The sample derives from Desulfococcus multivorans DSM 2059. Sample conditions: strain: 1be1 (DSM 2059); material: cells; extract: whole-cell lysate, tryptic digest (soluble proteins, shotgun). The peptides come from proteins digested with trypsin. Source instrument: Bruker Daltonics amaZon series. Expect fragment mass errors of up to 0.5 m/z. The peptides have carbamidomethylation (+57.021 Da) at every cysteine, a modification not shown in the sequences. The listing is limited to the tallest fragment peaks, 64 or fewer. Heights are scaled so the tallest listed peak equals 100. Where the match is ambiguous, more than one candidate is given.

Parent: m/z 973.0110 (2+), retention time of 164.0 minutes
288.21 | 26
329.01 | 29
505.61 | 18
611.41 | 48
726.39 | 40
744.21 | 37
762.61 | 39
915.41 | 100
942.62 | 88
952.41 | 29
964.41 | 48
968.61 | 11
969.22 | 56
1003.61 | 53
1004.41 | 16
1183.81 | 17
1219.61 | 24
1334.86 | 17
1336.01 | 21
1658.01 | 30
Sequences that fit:
1. LGTFLDDQISEDPLIIR: 90%
Mods: none
Theoretical neutral mass: 1944.0204 Da
Backbone bonds with an ion: 5 of 16
Protein's organism: Desulfococcus multivorans
Observed mass: 1944.007 Da
Fragment ions: y2 at 288.21, y5 at 611.41, y6 at 726.39, b7 at 762.61, y8 at 942.62, precursor-18(2+) at 964.41, b9 at 1003.61, b9+i at 1004.41, y10 at 1183.81, b11 at 1219.61, b12 at 1334.86, b15 at 1658.01